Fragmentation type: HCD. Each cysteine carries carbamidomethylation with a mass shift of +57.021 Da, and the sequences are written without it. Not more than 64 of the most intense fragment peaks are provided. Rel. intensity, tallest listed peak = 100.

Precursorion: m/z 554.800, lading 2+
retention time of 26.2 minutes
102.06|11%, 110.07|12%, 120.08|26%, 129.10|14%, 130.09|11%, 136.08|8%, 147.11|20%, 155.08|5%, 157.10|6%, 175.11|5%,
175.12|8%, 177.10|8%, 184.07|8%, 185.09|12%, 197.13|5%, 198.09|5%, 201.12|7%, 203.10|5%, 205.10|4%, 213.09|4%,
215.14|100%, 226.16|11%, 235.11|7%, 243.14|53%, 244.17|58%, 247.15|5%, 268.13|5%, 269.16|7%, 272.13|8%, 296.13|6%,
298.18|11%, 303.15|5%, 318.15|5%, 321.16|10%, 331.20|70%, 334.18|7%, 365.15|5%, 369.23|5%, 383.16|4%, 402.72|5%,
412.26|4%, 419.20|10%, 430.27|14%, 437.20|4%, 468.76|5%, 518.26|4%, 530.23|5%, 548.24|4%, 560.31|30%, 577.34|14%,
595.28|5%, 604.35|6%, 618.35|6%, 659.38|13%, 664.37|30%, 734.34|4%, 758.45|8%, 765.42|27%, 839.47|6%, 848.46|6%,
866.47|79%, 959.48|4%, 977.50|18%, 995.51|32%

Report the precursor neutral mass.
Multiplying (m/z − 1.00728) by 2 gives a neutral mass of 1107.585 Da.

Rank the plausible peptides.
IETTSFVSPK (0.99)

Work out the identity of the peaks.
imm(E) 102.06; imm(F) 120.08; y1-18 129.10; y1-17 130.09; y1 147.11; internal SP-28 157.10; internal TT-28 175.11; internal SP 185.09; internal TT 203.10; a2 215.14; y2-18 226.16; internal SF 235.11; b2 243.14; y2 244.17; internal FV 247.15; y3 331.20; internal SFV 334.18; y4-18 412.26; y4 430.27; internal TTSF 437.20; y5-17 560.31; y5 577.34; y6 664.37; y7 765.42; y8-18 848.46; y8 866.47; y9-18 977.50; y9 995.51

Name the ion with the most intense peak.
The signal at m/z 215.14 corresponds to a2, namely the first 2 residues (IE), charge 1+, minus CO.

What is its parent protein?
Hydroxymethylglutaryl-CoA lyase, mitochondrial (HMGCL, P35914), residues 71 to 80.